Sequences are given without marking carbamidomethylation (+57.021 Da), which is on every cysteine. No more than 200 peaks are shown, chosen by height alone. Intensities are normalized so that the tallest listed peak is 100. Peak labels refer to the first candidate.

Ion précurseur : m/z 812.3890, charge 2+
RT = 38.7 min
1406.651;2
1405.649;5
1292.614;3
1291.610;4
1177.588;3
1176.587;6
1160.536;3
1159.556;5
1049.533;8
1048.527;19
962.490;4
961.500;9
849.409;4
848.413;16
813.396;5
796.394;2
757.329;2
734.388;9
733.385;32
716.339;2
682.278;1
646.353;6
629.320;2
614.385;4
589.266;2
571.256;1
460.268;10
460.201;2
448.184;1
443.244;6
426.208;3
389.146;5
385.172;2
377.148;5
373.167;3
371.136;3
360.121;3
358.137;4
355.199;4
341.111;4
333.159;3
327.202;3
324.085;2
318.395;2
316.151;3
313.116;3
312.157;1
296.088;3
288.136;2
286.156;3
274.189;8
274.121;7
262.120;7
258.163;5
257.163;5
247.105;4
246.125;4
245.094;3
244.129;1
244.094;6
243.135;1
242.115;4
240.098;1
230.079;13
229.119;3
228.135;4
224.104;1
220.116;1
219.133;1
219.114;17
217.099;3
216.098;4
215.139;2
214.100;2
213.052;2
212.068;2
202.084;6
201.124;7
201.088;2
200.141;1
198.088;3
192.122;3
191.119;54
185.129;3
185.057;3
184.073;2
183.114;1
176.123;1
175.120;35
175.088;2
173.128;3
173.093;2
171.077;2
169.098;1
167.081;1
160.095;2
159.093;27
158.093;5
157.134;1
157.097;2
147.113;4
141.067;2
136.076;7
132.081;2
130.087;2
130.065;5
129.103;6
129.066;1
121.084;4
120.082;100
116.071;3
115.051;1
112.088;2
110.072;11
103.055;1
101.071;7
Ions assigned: 175.120 y1+, 274.189 y2+, 460.268 y3+, 646.353 y4+, 733.385 y5+, 848.413 y6+, 961.500 y7+, 1048.527 y8+, 1176.587 y9+, 1291.610 y10+, 1405.649 y11+, 219.114 b2+, 333.159 b3+, 448.184 b4+, 158.093 y1-NH3+, 257.163 y2-NH3+, 443.244 y3-NH3+, 629.320 y4-NH3+, 1159.556 y9-NH3+, 191.119 a2+, 173.128 SL-CO internal, 183.114 SL-H2O internal, 198.088 QS-H2O internal, 201.124 SL internal, 202.084 ND-CO internal, 216.098 QS internal, 229.119 LD internal, 230.079 ND internal, 244.094 DQ internal, 246.125 SW-CO internal, 258.163 WV-CO internal, 262.120 FN internal, 274.121 SW internal, 286.156 WV internal, 316.151 SLD internal, 358.137 NDQ internal, 371.136 DSW-H2O internal, 373.167 WW internal, 377.148 FND internal, 389.146 DSW internal, 460.201 SWW internal, 101.071 immonium Q, 112.088 immonium R-NH3, 120.082 immonium F, 159.093 immonium W, 121.084 immonium F isotope, 160.095 immonium W isotope, 176.123 y1+ isotope, 192.122 a2+ isotope, 220.116 b2+ isotope, 734.388 y5+ isotope, 849.409 y6+ isotope, 1049.533 y8+ isotope, 1177.588 y9+ isotope, 1292.614 y10+ isotope, 1406.651 y11+ isotope
Proposed sequence: AFNDQSLDSWWVR (99%)
Elemental formula: C74H102N20O22 | Precursor error: +9.7 ppm | Bonds covered: 11 of 12 | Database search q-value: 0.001 | Observed mass: 1622.763 Da | Termini: one end was not made by the enzyme | Residues the ladder does not order: A1-F2

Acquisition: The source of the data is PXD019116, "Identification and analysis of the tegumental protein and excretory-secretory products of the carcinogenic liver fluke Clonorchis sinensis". Species in the dataset: Rattus norvegicus and Clonorchis sinensis. Experimental condition: time: adult stage. Digestion of the proteins employed trypsin. Spectra from LTQ Orbitrap Elite.